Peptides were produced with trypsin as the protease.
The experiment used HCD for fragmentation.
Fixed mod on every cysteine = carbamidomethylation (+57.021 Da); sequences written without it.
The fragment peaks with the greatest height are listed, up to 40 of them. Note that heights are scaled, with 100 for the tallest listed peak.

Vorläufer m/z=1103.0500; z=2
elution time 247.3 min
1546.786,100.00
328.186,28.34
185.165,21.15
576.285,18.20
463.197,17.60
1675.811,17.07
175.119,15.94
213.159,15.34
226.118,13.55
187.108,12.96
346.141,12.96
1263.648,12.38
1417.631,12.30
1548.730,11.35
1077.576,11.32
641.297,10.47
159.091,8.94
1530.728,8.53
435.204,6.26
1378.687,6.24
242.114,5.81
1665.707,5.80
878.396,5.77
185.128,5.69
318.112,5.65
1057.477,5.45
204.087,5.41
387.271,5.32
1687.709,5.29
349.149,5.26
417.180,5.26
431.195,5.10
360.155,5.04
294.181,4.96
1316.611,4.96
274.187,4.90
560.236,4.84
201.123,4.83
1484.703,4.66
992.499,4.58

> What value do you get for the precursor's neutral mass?
Computed: 2204.085 Da. Method: (m/z − 1.00728) × 2.

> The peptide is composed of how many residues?
Number of residues: 19.

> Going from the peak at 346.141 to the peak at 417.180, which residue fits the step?
The residue mass of alanine (A) is 71.037, which matches the gap of 71.039.

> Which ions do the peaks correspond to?
* 175.119 = y1
* 274.187 = y2
* 387.271 = y3
* 1077.576 = y9
* 1263.648 = y10
* 1378.687 = y11
* 1546.786 = y13
* 1675.811 = y14
* 346.141 = b3
* 417.180 = b4
* 641.297 = b6-18
* 1687.709 = b15-18
* 185.128 = AL internal
* 185.165 = IV-28 internal
* 213.159 = IV internal
* 318.112 = MDA internal
* 431.195 = MDAL internal
* 159.091 = imm W

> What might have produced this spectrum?
VMDALEPADWCQFAALIVR (secure)

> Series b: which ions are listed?
b3 and b4.

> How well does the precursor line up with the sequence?
That is an error of +4.4 ppm, since the calculated m/z is 1103.0452.

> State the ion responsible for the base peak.
Ion: y13. m/z: 1546.786. Corresponds to the last 13 residues (PADWCQFAALIVR), charge 1+.

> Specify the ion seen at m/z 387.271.
At m/z 387.271: y3, corresponding to the last 3 residues (IVR), charge 1+.